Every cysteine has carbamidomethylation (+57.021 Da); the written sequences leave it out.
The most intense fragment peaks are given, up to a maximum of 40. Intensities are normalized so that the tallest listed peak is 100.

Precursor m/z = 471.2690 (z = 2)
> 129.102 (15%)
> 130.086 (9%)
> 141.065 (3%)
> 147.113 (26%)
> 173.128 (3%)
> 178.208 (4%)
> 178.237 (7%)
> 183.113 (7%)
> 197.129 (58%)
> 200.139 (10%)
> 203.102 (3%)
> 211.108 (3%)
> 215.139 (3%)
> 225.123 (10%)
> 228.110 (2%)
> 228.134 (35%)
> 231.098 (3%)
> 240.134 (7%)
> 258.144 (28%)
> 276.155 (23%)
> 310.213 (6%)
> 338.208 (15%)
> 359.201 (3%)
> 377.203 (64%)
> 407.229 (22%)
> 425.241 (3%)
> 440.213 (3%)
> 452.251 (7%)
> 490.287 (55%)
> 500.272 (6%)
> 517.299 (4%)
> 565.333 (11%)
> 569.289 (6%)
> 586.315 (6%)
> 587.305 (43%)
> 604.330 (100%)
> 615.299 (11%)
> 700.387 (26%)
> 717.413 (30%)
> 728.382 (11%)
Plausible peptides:
1. (pyro)-QLLNLTEK, probability 0.99
Chemical formula: C42H72N10O14; Intensity explained: 85%; Backbone bonds with an ion: 6 of 7; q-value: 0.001
Annotation: y5 604.33 | y3 377.20 | a2 197.13 | y4 490.29 | y5-NH3 587.31 | LN internal 228.13 | y6 717.41 | y2-H2O 258.14 | y6-NH3 700.39 | y1 147.11 | y2 276.16 | y1-H2O 129.10 | b3 338.21 | b5 565.33 | b2 225.12 | LN-CO internal 200.14 | y1-NH3 130.09 | b4 452.25 | y5-H2O 586.32 | a3 310.21 | LT internal 215.14 | TE internal 231.10 | TE-CO internal 203.10

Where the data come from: The study covers Spodoptera frugiperda and Trichoplusia ni. Digestion enzyme: trypsin. Fragment m/z values are singly charged equivalents where a charge could be assigned, and as recorded otherwise.